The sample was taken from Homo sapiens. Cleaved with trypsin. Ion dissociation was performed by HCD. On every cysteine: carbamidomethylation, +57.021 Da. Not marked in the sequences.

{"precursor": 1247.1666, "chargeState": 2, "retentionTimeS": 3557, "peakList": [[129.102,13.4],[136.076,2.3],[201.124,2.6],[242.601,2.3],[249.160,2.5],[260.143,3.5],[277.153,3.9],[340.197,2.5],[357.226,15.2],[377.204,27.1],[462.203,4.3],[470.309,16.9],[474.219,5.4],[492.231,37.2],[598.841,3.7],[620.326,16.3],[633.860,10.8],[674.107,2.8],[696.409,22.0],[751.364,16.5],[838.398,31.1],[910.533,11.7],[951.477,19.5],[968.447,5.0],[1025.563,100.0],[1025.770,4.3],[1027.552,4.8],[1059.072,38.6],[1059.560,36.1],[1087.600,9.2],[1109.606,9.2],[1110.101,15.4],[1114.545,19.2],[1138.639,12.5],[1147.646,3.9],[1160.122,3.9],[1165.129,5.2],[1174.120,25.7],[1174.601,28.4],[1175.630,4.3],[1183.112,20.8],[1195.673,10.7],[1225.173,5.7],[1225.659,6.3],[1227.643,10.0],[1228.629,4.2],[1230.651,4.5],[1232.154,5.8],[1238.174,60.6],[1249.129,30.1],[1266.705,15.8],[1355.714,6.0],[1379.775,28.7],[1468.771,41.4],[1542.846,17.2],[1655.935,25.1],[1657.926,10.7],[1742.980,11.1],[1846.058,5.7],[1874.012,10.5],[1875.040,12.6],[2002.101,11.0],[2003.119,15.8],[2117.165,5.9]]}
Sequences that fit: {"SIRLPETIDLGALYLSMKDTEK": "very strong"}
Mods: none | Molecular formula: C110H185N27O36S | Explained intensity: 78% | Backbone bonds with an ion: 18 of 21 | Neutral mass: 2492.319 Da
Explained peaks: y3 377.20 | y4 492.23 | y5 620.33 | y6 751.36 | y7 838.40 | y8 951.48 | y9 1114.55 | y10 1227.64 | y12 1355.71 | y13 1468.77 | b2 201.12 | b3 357.23 | b4 470.31 | b6 696.41 | b8 910.53 | b9 1025.56 | b10 1138.64 | b11 1195.67 | b12 1266.71 | b12^2+ 633.86 | b13 1379.78 | b14 1542.85 | b15 1655.94 | b16 1742.98 | b17 1874.01 | b18 2002.10 | b19 2117.17 | b19^2+ 1059.07 | b20^2+ 1109.61 | b21^2+ 1174.12 | y1-H2O 129.10 | y4-H2O 474.22 | b3-NH3 340.20 | b21-H2O^2+ 1165.13 | precursor-H2O^2+ 1238.17 | internal-LY-CO 249.16 | internal-MK 260.14 | internal-LY 277.15 | internal-SMKD 462.20 | Y immonium 136.08 | b20^2+ isotope 1110.10 | b18 isotope 2003.12